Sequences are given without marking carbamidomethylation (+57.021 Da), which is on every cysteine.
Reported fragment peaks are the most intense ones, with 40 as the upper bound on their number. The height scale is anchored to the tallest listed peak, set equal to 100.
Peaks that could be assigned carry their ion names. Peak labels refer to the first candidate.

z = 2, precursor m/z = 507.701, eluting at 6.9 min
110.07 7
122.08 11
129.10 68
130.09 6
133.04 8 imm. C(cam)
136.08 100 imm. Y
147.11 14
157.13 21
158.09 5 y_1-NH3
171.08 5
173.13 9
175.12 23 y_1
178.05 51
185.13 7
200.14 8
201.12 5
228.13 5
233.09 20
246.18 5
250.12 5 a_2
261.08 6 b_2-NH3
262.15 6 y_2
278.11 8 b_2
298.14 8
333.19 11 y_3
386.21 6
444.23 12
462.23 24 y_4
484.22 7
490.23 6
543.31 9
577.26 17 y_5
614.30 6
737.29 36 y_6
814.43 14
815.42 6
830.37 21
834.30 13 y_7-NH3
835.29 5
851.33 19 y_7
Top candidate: YNCDEASR
ID confidence: 99%
Elemental formula: C39H59N13O17S
Intensity explained: 45%
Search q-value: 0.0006
Observed mass: 1013.387 Da

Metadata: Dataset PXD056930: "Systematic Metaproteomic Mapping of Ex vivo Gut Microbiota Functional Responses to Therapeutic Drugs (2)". Protein digestion was performed with trypsin. The mass spectrometer used was Orbitrap Exploris 480, with HCD as the fragmentation method.